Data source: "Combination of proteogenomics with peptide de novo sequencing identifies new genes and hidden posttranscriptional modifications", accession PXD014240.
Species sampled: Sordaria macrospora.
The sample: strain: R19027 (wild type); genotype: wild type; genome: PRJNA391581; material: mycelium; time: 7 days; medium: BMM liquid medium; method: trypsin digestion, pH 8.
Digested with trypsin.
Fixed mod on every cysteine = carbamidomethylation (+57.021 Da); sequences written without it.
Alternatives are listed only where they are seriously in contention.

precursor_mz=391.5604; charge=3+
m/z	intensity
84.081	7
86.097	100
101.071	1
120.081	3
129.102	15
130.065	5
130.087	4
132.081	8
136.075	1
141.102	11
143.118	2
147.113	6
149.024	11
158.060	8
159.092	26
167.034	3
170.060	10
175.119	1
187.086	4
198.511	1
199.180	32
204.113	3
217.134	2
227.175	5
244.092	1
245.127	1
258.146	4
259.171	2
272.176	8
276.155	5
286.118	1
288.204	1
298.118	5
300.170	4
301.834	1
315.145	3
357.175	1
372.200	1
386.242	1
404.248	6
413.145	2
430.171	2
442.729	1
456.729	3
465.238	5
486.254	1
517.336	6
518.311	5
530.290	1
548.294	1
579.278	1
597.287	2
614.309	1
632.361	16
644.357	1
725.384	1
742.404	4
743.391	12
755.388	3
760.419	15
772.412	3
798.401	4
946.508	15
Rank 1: IIWQDIKEK [99%]
Calculated monoisotopic mass: 1171.6601 Da; Cleavages seen: 8 of 8; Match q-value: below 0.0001; From protein: Isocitrate dehydrogenase [NADP] (SMACR_06282, A0A8S8ZWI8); Position in protein: 73-81; Species: Sordaria macrospora; Precursor neutral mass: 1171.659 Da; Order not shown by the fragments: none
Fragment ions: immonium K-NH3 = 84.081, immonium L/I = 86.097, immonium Q = 101.071, y1-H2O+ = 129.102, y1-NH3+ = 130.087, y1+ = 147.113, immonium W = 159.092, a2+ = 199.180, b2+ = 227.175, int(QD) = 244.092, y2-H2O+ = 258.146, y4++ = 259.171, int(IW-CO) = 272.176, y2+ = 276.155, int(IW) = 300.170, int(WQ) = 315.145, int(QDI) = 357.175, y6-NH3++ = 372.200, y3-H2O+ = 386.242, y3+ = 404.248, int(WQD) = 430.171, y7-NH3++ = 465.238, int(DIKE) = 486.254, y4+ = 517.336, y8++ = 530.290, y5+ = 632.361, y6-H2O+ = 742.404, y6-NH3+ = 743.391, y6+ = 760.419